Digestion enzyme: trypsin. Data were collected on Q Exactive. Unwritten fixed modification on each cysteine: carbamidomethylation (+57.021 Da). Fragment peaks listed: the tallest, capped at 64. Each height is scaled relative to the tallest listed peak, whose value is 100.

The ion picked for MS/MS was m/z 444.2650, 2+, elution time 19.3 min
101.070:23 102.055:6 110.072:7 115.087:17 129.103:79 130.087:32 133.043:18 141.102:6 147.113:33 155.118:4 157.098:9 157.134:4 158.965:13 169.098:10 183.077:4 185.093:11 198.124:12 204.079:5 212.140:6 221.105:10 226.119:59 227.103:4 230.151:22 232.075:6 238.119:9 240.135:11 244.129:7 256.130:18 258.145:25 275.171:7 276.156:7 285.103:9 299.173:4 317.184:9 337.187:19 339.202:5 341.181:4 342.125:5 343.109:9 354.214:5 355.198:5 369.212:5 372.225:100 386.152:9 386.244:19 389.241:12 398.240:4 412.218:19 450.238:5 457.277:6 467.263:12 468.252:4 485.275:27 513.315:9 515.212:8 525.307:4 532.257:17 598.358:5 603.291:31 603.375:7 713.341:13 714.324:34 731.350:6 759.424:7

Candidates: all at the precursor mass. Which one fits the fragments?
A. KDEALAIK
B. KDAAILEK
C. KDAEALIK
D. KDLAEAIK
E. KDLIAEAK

KDAAILEK, candidate B.

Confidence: secure
Interpreted peaks: 102.06 imm(E), 129.10 y(1)-H2O, 130.09 y(1)-NH3, 147.11 y(1), 185.09 b(4)-NH3²⁺, 226.12 b(2)-H2O, 227.10 b(2)-NH3, 244.13 b(2), 258.15 y(2)-H2O, 276.16 y(2), 389.24 y(3), 759.42 y(7)
Likely co-fragmented peptide: TKSPALQACPQK (3+, m/z 443.57): 230.15 b(2), 275.17 y(2), 317.18 b(3), 372.23 y(3), 485.28 b(5), 532.26 y(4), 598.36 b(6), 603.29 y(5), 731.35 y(6)